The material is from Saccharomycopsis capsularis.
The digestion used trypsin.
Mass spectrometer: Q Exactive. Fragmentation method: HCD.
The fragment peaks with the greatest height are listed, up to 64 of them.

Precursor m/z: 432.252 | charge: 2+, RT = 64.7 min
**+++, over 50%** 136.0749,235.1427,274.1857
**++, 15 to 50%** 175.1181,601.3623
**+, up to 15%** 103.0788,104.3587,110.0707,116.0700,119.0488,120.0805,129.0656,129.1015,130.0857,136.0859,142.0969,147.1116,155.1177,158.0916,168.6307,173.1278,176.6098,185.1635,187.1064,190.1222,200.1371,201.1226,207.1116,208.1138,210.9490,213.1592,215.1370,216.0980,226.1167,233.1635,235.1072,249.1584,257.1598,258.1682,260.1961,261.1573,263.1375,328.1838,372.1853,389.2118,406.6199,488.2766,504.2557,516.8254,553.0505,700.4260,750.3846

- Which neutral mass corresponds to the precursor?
  Take the m/z, subtract 1.00728, multiply what remains by 2, and you get 862.489 Da.

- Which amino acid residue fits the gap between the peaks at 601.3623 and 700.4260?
  It works out to 99.0637, which fits valine (V) (residue mass 99.0684).

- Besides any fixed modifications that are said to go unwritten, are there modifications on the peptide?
  The answer is no.

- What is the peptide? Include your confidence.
  YVLVDVR
Est. probability: 99%

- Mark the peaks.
  136.07 Y immonium, 158.09 y(1)-NH3, 175.12 y(1), 185.16 internal VL-CO, 213.16 internal VL, 235.14 a(2), 257.16 y(2)-NH3, 263.14 b(2), 274.19 y(2), 328.18 internal LVD, 372.19 y(3)-NH3, 389.21 y(3), 488.28 y(4), 601.36 y(5), 700.43 y(6)

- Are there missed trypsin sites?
  Missed sites: 0.

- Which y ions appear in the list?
  y1, y2, y3, y4, y5 and y6.

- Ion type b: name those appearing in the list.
  b2.

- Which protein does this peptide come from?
  Argininosuccinate synthase (DASC09_049070, A0AAV5QT51, Saccharomycopsis crataegensis), residues 58 to 64.